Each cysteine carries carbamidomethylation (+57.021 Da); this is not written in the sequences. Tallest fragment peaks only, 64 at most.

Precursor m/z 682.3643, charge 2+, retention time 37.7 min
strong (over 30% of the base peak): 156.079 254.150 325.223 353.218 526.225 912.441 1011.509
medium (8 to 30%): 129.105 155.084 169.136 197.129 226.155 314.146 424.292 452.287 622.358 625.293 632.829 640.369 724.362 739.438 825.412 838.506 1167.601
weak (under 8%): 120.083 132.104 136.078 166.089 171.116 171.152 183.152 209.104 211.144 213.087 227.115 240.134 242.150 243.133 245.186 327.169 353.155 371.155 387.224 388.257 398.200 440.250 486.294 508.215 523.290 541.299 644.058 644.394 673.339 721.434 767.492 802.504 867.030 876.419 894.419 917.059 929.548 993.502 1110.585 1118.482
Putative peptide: VPGVVSTVVPDSAH
Estimated confidence: 99%
Other possibilities: nothing close
Calculated mass: 1362.7143 Da
Explained intensity: 79%
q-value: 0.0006
Protein: Splicing factor U2AF 65 kDa subunit (U2AF2, P26368)
Taxon: Homo sapiens
Neutral mass: 1362.714 Da
Residues the ladder does not order: P10-D11
Matched peaks: 156.079 y(1); 169.136 a(2); 197.129 b(2); 209.104 y(2)-H2O; 213.087 int PD; 226.155 a(3); 227.115 y(2); 254.150 b(3); 314.146 y(3); 325.223 a(4); 353.218 b(4); 371.155 int PDSA; 387.224 int VVST; 424.292 a(5); 440.250 int PGVVS; 452.287 b(5); 508.215 y(5)-H2O; 526.225 y(5); 541.299 int PGVVST; 622.358 b(7)-H2O; 625.293 y(6); 632.829 y(13)++; 640.369 b(7); 724.362 y(7); 739.438 b(8); 825.412 y(8); 838.506 b(9); 912.441 y(9); 993.502 y(10)-H2O; 1011.509 y(10); 1110.585 y(11); 1167.601 y(12)

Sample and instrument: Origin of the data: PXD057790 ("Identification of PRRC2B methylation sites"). Organism: Homo sapiens. Recorded for this sample: strain: HEK 293T; extract: chymotrypsin digest. The digesting enzyme was chymotrypsin. Instrument and fragmentation method: Q Exactive, HCD.